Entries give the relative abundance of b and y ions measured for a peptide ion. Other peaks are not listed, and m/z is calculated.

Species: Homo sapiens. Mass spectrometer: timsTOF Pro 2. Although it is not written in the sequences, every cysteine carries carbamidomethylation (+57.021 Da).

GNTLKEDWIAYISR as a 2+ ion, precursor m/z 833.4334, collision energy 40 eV
1404.7158(39) [b12], 1393.7474(12) [y11], 1291.6317(26) [b11],
1280.6633(58) [y10], 1152.5684(22) [y9], 1128.5684(12) [b10],
1023.5258(53) [y8], 944.4472(67) [b8], 908.4988(55) [y7],
758.3679(51) [b7], 722.4196(21) [y6], 643.3409(38) [b6],
609.3355(29) [y5], 538.2984(11) [y4], 514.2984(74) [b5],
386.2034(86) [b4], 375.2350(100) [y3], 273.1194(54) [b3],
262.1510(43) [y2]

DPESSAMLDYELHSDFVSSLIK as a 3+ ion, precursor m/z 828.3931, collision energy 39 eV
1652.8167(29) [y14], 1537.7897(30) [y13], 1351.5723(11) [b12],
1136.0461(13) [y20++], 1132.5997(11) [y10], 1109.4456(25) [b10],
1071.5248(75) [y19++], 1028.0088(100) [y18++], 995.5408(25) [y9],
984.4928(29) [y17++], 948.9742(11) [y16++], 908.5088(30) [y8],
883.4540(24) [y15++], 826.9119(64) [y14++], 793.4818(67) [y7],
769.3985(92) [y13++], 718.2712(25) [b7], 587.2308(70) [b6],
566.8035(25) [y10++], 547.3450(54) [y5], 516.1936(43) [b5],
429.1616(60) [b4], 342.1296(45) [b3], 260.1969(13) [y2]

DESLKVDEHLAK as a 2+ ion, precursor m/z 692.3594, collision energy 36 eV
1166.5688(15) [b10], 1139.6418(16) [y10], 1053.4847(37) [b9],
939.5258(34) [y8], 916.4258(16) [b8], 811.4308(100) [y7],
787.3832(34) [b7], 712.3624(56) [y6], 672.3563(63) [b6],
597.3355(15) [y5], 468.2929(34) [y4], 332.1088(29) [b3],
245.0768(91) [b2], 218.1499(90) [y2]

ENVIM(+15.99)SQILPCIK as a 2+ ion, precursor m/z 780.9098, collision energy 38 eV
1218.6584(44) [y10], 1105.5745(48) [y9], 958.5390(41) [y8],
871.5070(13) [y7], 818.3713(12) [b7], 743.4484(10) [y6],
690.3127(12) [b6], 630.3643(35) [y5], 517.2803(100) [y4],
456.2453(21) [b4], 420.2275(23) [y3], 343.1612(77) [b3],
244.0928(11) [b2]

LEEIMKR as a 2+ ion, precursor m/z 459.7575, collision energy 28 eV
805.4236(27) [y6], 676.3810(77) [y5], 616.3011(21) [b5],
547.3384(100) [y4], 434.2544(59) [y3], 372.1765(59) [b3],
303.2139(22) [y2]

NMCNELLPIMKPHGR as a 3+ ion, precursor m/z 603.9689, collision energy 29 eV
1161.6925(6) [y10], 1048.6084(34) [y9], 935.5244(51) [y8],
875.3750(7) [b7], 848.4282(21) [y14++], 838.4716(52) [y7],
782.9080(28) [y13++], 725.3875(31) [y6], 702.8926(38) [y12++],
649.2068(15) [b5], 645.8712(16) [y11++], 594.3470(32) [y5],
581.3499(28) [y10++], 524.8079(31) [y9++], 468.2658(56) [y8++],
466.2521(23) [y4], 419.7394(49) [y7++], 406.1213(18) [b3],
246.0907(6) [b2], 233.6297(100) [y4++]

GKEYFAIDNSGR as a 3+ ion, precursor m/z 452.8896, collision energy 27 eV
924.4462(18) [b8], 879.4319(25) [y8], 809.4192(37) [b7],
732.3635(24) [y7], 696.3351(17) [b6], 661.3264(26) [y6],
650.3200(5) [y11++], 625.2980(23) [b5], 548.2423(100) [y5],
521.7513(22) [y9++], 478.2296(14) [b4], 433.2154(91) [y4],
331.1668(14) [y6++], 319.1725(43) [y3], 186.1237(39) [b2]

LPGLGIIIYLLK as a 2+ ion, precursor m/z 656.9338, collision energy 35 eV
1102.7234(26) [y10], 932.6179(22) [y8], 762.5124(48) [y6],
551.3552(27) [b6], 536.3442(34) [y4], 438.2711(43) [b5],
373.2809(11) [y3], 268.1656(100) [b3]

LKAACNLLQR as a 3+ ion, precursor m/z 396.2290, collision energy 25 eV
945.4935(46) [y8], 803.4193(17) [y6], 771.4182(8) [b7],
658.3341(44) [b6], 643.3886(31) [y5], 529.3456(38) [y4],
473.2504(10) [y8++], 416.2616(41) [y3], 313.2234(22) [b3],
303.1775(100) [y2], 242.1863(21) [b2]

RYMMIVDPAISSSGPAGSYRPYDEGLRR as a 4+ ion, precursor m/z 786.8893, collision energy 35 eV
1077.5220(26) [b9], 1034.5139(48) [y19++], 977.9719(100) [y18++],
934.4559(44) [y17++], 909.4321(21) [b7], 908.4584(24) [y7],
890.9399(55) [y16++], 838.9104(10) [b16++], 794.4052(11) [b6],
595.8066(12) [b10++], 503.7461(82) [b8++], 455.2197(45) [b7++],
454.7329(44) [y7++], 315.6877(38) [y5++]

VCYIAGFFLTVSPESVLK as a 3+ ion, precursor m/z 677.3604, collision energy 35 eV
1494.8203(32) [y14], 1072.6249(54) [y10], 959.5408(39) [y9],
958.4492(12) [b8], 858.4931(10) [y8], 811.3807(21) [b7],
759.4247(11) [y7], 672.3926(37) [y6], 664.3123(34) [b6],
446.2973(100) [y4], 423.1697(64) [b3], 260.1064(12) [b2]

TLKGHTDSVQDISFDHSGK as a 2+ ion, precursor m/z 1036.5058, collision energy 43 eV
1319.6227(59) [y12], 1005.4636(59) [y9], 840.4210(59) [b8],
777.3526(59) [y7], 690.3206(100) [y6], 638.3621(59) [b6],
343.2340(71) [b3]

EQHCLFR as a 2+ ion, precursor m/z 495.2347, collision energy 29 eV
732.3610(87) [y5], 668.2820(13) [b5], 595.3021(67) [y4],
435.2714(86) [y3], 395.1674(48) [b3], 322.1874(54) [y2],
175.1190(100) [y1]